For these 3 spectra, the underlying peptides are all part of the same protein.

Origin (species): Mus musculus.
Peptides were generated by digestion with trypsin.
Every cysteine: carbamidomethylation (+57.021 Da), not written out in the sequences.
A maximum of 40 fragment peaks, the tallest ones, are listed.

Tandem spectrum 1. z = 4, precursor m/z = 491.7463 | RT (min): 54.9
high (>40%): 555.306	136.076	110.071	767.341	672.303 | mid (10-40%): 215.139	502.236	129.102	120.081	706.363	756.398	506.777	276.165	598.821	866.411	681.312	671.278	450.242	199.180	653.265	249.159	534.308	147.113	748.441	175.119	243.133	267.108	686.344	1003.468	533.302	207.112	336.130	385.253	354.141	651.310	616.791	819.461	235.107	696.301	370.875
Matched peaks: 175.119 y1, 276.165 y2, 686.344 y6, 450.242 y8²⁺, 506.777 y9²⁺, 555.306 y10²⁺, 598.821 y11²⁺, 267.108 b2, 354.141 b3, 671.278 b6, 336.130 b3-H2O, 653.265 b6-H2O, 110.071 immonium H, 136.076 immonium Y
Candidate: EHSPYGPSPLGRPPSETR - confident
Probably mixed in: IETQHVAAMEMSK, charge 3, m/z 492.24; its peaks: 147.113 y1, 243.133 b2, 696.301 y6, 767.341 y7, 866.411 y8, 1003.468 y9

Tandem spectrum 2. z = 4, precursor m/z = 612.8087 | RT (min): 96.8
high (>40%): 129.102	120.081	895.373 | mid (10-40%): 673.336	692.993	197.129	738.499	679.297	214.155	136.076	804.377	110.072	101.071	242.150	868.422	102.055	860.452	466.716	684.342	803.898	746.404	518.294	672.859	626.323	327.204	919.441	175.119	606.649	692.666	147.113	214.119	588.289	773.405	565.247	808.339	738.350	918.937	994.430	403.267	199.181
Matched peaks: 147.113 y1, 403.267 y3, 518.294 y4, 746.404 y6, 860.452 y7, 672.859 y11²⁺, 803.898 y13²⁺, 868.422 y14²⁺, 918.937 y15²⁺, 242.150 b2, 129.102 y1-H2O, 101.071 a1, 214.155 a2, 102.055 immonium E, 919.441 y15²⁺ M+1
Candidate: QLLQETEMMKEQVNDLDKQK - confident

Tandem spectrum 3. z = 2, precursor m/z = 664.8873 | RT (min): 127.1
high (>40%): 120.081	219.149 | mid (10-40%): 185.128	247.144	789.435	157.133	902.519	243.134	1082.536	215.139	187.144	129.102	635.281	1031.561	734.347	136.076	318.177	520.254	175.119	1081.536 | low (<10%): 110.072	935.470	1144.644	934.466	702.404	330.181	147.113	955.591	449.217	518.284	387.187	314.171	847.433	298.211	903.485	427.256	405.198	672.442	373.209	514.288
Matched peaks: 147.113 y1, 405.198 y3, 518.284 y4, 702.404 y6, 789.435 y7, 902.519 y8, 1031.561 y9, 1144.644 y10, 185.128 b2, 298.211 b3, 427.256 b4, 129.102 y1-H2O, 387.187 y3-H2O, 157.133 a2, 314.171 int ALE
Candidate: LALELSALIEEK - confident

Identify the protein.
Melanoma inhibitory activity protein 2 (Mia2, Q91ZV0).

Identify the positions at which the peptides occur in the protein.
LALELSALIEEK (668-679), QLLQETEMMKEQVNDLDKQK (821-840), EHSPYGPSPLGRPPSETR (1110-1127).

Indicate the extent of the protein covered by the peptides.
The coverage comes to 50 of 1396 residues, or 4%.